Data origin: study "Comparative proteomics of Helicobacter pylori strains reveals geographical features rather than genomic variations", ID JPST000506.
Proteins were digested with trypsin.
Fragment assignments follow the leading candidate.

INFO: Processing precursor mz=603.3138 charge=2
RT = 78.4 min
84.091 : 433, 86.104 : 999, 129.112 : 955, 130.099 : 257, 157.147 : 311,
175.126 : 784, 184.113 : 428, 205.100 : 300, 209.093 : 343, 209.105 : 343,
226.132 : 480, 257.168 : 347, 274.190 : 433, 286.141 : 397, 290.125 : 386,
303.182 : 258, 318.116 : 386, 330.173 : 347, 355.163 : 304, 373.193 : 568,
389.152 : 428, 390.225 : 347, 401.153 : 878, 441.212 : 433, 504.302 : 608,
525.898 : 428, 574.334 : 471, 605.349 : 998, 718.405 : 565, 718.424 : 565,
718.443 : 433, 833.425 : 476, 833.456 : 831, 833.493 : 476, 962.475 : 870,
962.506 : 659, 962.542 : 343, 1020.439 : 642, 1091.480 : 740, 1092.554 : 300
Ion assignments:
- y2-NH3, 257.17
- y2, 274.19
- y5 2+, 303.18
- b3-H2O, 355.16
- y4, 504.30
- y5, 605.35
- y6, 718.42
- y7, 833.46
- y8, 962.51
Putative peptide: DKEDITMVVR - 0.99
Modifications: none; Precursor error: +0.7 ppm; Matched intensity: 24%; Backbone bonds with an ion: 6 of 9; Observed mass: 1204.613 Da; Order not fixed by the main ion series: D1-K2, M7-V8, V9-R10